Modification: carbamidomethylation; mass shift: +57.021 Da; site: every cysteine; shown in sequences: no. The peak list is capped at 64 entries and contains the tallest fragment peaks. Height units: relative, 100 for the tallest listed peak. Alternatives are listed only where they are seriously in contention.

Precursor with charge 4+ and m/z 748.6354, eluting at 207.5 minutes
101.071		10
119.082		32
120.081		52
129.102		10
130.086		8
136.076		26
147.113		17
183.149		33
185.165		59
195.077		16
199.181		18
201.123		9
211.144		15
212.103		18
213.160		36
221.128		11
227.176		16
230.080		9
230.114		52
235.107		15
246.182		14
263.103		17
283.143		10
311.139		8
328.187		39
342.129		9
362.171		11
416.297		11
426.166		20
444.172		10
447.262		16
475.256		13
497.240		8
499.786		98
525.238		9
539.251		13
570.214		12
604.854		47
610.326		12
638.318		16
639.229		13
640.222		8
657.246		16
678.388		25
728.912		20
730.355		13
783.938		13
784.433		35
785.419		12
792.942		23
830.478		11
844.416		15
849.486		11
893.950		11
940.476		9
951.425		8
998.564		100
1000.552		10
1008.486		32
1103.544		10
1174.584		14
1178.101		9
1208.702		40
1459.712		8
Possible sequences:
  IVDFYPEDNNSLQTFPIPAAEVDRLK (very high)
Formula: C136H207N33O43
Error: +3.3 ppm
Intensity explained: 77%
Bonds covered: 13 of 25
From protein: Nuclear receptor 2C2-associated protein (NR2C2AP, Q86WQ0)
Position in protein: 89-114
Organism: Homo sapiens
Observed mass: 2990.512 Da
Order taken from the database: I1-V2, P6-S11, P16-I17, P18-A19, A20-D23, R24-L25
Assignments: 101.071: immonium Q, 120.081: immonium F, 129.102: y1-H2O, 130.086: y1-NH3, 136.076: immonium Y, 147.113: y1, 183.149: int. PI-CO, 185.165: a2, 201.123: int. SL, 211.144: int. PI, 212.103: int. QT-H2O, 213.160: b2, 230.080: int. DN, 230.114: int. QT, 235.107: int. DF-CO, 263.103: int. DF, 283.143: int. FY-CO, 311.139: int. FY, 328.187: b3, 342.129: int. PED, 362.171: int. VDF, 416.297: y3, 426.166: int. DFY, 447.262: a4, 475.256: b4, 499.786: y9^2, 525.238: int. VDFY, 570.214: int. PEDNN, 604.854: y11^2, 610.326: a5, 638.318: b5, 657.246: int. PEDNNS, 678.388: y12^2, 728.912: y13^2, 783.938: y14-H2O^2, 784.433: y14-NH3^2, 792.942: y14^2, 830.478: y7, 849.486: y15^2, 998.564: y9, 1208.702: y11

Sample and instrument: Species of origin: Homo sapiens. Sample conditions: material: colorectal tissue, microdissected cells (FFPE); clinical group: cancer. The proteins had been digested by trypsin. The data were collected using HCD fragmentation.